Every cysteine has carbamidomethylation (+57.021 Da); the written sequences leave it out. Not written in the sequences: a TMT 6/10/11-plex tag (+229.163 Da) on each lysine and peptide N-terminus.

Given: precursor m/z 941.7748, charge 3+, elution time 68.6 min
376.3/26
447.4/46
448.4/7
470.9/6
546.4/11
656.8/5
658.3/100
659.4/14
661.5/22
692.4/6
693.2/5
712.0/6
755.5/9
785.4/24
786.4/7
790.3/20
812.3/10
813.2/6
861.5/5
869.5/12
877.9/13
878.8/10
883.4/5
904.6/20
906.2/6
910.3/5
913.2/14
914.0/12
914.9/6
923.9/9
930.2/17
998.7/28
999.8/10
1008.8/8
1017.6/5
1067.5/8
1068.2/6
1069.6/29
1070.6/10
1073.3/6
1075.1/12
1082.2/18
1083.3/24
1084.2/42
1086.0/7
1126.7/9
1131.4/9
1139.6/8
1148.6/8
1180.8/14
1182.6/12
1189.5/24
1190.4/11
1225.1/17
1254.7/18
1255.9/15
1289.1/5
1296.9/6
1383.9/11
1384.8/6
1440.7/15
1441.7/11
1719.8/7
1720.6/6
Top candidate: GGGQEPGGEAGQGESNDYNEDVAK
Match confidence: very strong
Modified residues: only the fixed ones; Chemical formula: C110[13C]8H181N31[15N]2O47; Protein match: Pre-mRNA-splicing factor cwc2 (PAPYR_5038, A0ABQ8UKN5); Neutral mass: 2822.303 Da; Residues the ladder does not order: G1-E5, P6-G8, G13-E14, S15-N16
Annotation: b5 = 658.3 | y2 = 447.4 | b10 = 1069.6 | b9 = 998.7 | y1 = 376.3 | y12²⁺ = 785.4 | b22²⁺ = 1189.5 | y4 = 661.5 | y6 = 904.6 | b20²⁺ = 1082.2 | b12 = 1254.7 | b14 = 1440.7 | b5 isotope = 659.4 | y14²⁺ = 877.9 | b8 = 869.5 | y8 = 1182.6 | b14 isotope = 1441.7 | y3 = 546.4 | y10 = 1383.9 | b10 isotope = 1070.6 | b9 isotope = 999.8 | b6 or b15-H2O²⁺ = 755.5 | b11 = 1126.7 | y7 = 1067.5 | y2 isotope = 448.4 | b14-H2O²⁺ = 712.0 | y10²⁺ = 692.4 | y10 isotope = 1384.8 | b19²⁺ = 1017.6

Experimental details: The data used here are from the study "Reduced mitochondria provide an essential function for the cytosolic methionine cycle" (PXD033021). Taxon: Paratrimastix pyriformis. Conditions of this sample: material: cells; tmt channels: differential centrifugation subcellular fractions (LOPIT). Protease for the digest: trypsin. The instrument was Orbitrap Fusion, and the fragmentation method was CID. The fragment scans are low resolution (about ±0.5 m/z).